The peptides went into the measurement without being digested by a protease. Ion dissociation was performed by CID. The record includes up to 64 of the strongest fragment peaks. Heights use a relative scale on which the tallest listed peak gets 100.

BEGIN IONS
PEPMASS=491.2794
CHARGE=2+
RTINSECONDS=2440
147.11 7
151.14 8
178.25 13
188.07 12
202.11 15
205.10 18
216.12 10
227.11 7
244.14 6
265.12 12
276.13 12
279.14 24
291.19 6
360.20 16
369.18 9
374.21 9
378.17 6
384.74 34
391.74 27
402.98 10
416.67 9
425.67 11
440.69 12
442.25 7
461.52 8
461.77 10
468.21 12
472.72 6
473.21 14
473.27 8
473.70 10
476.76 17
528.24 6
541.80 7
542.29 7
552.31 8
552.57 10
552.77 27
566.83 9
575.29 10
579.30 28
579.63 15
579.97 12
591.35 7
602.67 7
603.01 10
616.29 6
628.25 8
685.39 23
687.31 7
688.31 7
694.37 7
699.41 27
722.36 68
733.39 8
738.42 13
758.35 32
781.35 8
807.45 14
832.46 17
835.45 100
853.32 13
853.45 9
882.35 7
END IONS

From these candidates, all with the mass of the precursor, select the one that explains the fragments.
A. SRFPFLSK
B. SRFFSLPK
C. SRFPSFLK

Choose C, SRFPSFLK. The matched b and y ions number 5 for A, 5 for B and 7 for C.

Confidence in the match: 0.99
Peak labels:
mz,ion
147.11,y(1)
227.11,b(2)-NH3
244.14,b(2)
575.29,b(5)
591.35,y(5)
694.37,a(6)
722.36,b(6)
738.42,y(6)
807.45,a(7)
835.45,b(7)